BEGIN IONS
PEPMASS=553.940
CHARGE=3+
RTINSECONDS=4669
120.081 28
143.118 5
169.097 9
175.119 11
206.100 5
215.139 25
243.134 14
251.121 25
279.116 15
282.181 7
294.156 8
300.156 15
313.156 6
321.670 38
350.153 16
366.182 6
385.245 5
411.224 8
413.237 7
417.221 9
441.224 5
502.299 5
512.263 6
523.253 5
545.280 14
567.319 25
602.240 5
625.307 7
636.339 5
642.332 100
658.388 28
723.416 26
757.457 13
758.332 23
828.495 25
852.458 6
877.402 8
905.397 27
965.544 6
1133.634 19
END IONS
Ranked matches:
1. GVHFAMDFLPQQNR (99%)
Mods: none | Chemical formula: C74H110N22O20S | Precursor neutral mass: 1658.798 Da | Order not shown by the fragments: G1-H3, M6-D7, Q12-N13
Assignments: y(5) at 642.332 | y(5)^2+ at 321.670 | imm(F) at 120.081 | b(8) at 905.397 | b(7) at 758.332 | internal-FAM at 350.153 | y(4) at 545.280 | y(1) at 175.119 | y(3) at 417.221 | b(3) at 294.156 | a(8) at 877.402 | y(5)-NH3 at 625.307 | y(5)-NH3^2+ at 313.156 | b(5) at 512.263 | b(4) at 441.224
Further peaks fit a co-eluting peptide: LEGIIPALEPSHALAK, charge 3, m/z 553.65; its peaks: b(2) at 243.134 | b(3) at 300.156 | b(4) at 413.237 | y(7) at 723.416 | y(8) at 852.458 | y(9) at 965.544 | y(11) at 1133.634

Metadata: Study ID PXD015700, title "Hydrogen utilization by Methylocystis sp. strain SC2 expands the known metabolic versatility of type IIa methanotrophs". Species: Methylocystis hydrogenophila. Sample conditions: strain: SC2; material: cells. Cleaved with trypsin. Recorded on Q Exactive.